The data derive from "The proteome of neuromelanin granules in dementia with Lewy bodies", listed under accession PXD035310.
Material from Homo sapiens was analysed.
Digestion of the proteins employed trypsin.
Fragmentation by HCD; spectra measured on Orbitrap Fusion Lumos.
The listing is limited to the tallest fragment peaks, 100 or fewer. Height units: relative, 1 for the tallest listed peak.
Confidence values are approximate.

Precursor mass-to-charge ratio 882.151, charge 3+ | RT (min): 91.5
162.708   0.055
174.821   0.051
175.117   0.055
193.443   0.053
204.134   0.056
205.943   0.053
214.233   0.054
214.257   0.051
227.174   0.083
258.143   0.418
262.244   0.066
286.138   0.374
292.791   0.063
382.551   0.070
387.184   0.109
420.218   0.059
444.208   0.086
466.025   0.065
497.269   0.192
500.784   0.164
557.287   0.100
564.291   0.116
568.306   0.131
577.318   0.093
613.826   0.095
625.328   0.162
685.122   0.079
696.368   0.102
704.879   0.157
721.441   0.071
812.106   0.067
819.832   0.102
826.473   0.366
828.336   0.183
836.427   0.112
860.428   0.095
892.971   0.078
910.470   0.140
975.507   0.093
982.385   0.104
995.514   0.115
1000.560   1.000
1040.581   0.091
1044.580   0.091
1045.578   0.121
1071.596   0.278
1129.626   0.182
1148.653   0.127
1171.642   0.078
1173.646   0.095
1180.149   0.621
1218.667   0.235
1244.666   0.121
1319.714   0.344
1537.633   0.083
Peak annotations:
m/z 577.318: y(5)
m/z 1000.560: y(9)
m/z 500.784: y(9)^2
m/z 1071.596: y(10)
m/z 1218.667: y(11)
m/z 1319.714: y(12)
m/z 1044.580: y(19)^2
m/z 1129.626: y(21)^2
m/z 1180.149: y(22)^2
m/z 1244.666: y(23)^2
m/z 286.138: b(2)
m/z 387.184: b(3)
m/z 444.208: b(4)
m/z 557.287: b(5)
m/z 826.473: b(7)
m/z 564.291: b(10)^2
m/z 613.826: b(11)^2
m/z 1171.642: y(22)-NH3^2
m/z 704.879: b(13)-H2O^2
m/z 258.143: a(2)
m/z 227.174: int IL
Possible identities:
1. (+57.02)-VETGILRPGM(+15.99)VVTFAPVNITTEVK | 45%
2. (+57.02)-VETGILRP(+15.99)GMVVTFAPVNITTEVK | 40%
The doubt is over which residue is modified.
Organism: Homo sapiens